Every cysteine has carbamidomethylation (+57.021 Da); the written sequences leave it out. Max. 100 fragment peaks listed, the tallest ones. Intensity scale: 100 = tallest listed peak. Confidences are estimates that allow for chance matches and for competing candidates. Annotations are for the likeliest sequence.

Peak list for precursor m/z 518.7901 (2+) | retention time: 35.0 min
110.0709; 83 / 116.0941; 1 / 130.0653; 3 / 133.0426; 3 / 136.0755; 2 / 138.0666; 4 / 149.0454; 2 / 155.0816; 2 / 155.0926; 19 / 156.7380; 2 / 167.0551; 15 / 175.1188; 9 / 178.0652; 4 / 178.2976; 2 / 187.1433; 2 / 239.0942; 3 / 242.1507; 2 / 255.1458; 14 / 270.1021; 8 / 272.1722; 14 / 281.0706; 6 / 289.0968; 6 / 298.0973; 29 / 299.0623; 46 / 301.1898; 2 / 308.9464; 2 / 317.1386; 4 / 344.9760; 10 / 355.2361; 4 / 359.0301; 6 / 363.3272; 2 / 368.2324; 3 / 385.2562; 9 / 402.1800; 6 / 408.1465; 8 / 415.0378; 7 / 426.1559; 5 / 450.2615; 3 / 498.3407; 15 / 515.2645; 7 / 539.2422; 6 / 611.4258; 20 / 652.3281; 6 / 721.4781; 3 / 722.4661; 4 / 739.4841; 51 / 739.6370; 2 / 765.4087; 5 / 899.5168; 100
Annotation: 175.1188 is y1; 272.1722 is y2; 385.2562 is y3; 498.3407 is y4; 611.4258 is y5; 739.4841 is y6; 899.5168 is y7; 450.2615 is y7++; 298.0973 is b2; 426.1559 is b3; 539.2422 is b4; 652.3281 is b5; 765.4087 is b6; 255.1458 is y2-NH3; 368.2324 is y3-NH3; 408.1465 is b3-H2O; 270.1021 is a2; 242.1507 is int(QL); 289.0968 is int(CQ); 355.2361 is int(QLL); 402.1800 is int(CQL); 515.2645 is int(CQLL); 110.0709 is immonium H; 133.0426 is immonium C(cam)
Candidate sequences:
#1 HCQLLLPR [confident]
PTMs: only the fixed ones; Monoisotopic mass: 1035.5648 Da; Matched intensity: 72%; Cleavages seen: 7 of 7; Protein: Pregnancy zone protein-like isoform X1 (LOC113922136, A0A6J2D000); Protein positions: 685-692; Organism: Zalophus californianus

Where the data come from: Material from Zalophus californianus was analysed. Conditions of this sample: material: plasma, undepleted. Protease used: trypsin. The instrument used was Orbitrap Fusion Lumos.